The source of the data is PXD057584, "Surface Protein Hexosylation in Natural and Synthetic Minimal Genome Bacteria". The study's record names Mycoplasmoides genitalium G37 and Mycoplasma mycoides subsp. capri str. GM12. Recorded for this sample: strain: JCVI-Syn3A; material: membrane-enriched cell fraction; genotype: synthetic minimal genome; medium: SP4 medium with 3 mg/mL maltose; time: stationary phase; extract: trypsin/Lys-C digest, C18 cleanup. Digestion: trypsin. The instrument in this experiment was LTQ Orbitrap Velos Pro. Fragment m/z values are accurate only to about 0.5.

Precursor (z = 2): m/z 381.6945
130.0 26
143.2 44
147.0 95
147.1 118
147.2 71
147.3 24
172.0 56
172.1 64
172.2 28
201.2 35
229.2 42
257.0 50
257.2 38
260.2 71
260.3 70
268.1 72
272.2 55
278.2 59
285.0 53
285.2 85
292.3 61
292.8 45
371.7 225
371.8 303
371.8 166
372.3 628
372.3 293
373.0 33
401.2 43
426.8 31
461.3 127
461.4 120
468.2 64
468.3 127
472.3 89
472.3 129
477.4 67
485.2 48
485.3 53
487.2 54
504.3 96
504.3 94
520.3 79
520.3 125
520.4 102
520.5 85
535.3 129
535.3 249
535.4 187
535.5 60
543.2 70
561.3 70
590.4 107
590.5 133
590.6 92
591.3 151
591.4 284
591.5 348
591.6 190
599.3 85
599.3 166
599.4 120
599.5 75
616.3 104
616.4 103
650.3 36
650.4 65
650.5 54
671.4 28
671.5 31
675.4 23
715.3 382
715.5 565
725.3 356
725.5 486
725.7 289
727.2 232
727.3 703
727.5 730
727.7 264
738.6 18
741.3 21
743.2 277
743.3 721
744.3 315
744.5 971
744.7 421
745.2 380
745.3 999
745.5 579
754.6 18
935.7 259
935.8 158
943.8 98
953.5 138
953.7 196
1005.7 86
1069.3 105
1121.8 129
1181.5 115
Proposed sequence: GNAEIMK 0.35
Measured neutral mass: 761.374 Da
Peak identities: b4 (372.3); y5 (591.5); b6-NH3 (599.3); b5-NH3 (468.3); y4 (520.3); y1 (147.1); b6 (616.3); y2-H2O (260.2); b2 (172.1); y2 (278.2); b5 (485.3)